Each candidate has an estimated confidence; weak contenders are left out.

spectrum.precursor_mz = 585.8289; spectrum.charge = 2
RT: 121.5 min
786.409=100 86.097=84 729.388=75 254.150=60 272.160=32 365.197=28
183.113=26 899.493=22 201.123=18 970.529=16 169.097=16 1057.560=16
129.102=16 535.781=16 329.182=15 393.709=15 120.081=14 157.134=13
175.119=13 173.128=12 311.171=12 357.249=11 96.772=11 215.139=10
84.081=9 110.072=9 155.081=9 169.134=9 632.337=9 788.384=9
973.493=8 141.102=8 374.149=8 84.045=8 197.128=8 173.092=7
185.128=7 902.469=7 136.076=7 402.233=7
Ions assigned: 84.045 E-H2O immonium, 86.097 L/I immonium, 155.081 int GP, 157.134 int AL-CO, 173.128 a_2, 183.113 b_2-H2O, 185.128 int AL, 197.128 int LT-H2O, 201.123 b_2, 215.139 int LT, 254.150 b_3-H2O, 272.160 b_3, 329.182 int SALG, 365.197 y_7(2+), 393.709 y_8(2+), 632.337 y_6, 729.388 y_7, 786.409 y_8, 899.493 y_9, 970.529 y_10, 1057.560 y_11
Peptide: ISALGPGGLTRE
ID confidence: tentative
Other contenders: LSALGPGGLTRE [tentative]

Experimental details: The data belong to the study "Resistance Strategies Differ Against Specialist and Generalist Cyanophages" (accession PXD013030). Sample conditions: organism: Synechococcus; treatment: cyanophage infection. Peptides were produced with trypsin as the protease. Fragmentation was carried out by HCD, with Q Exactive as the instrument.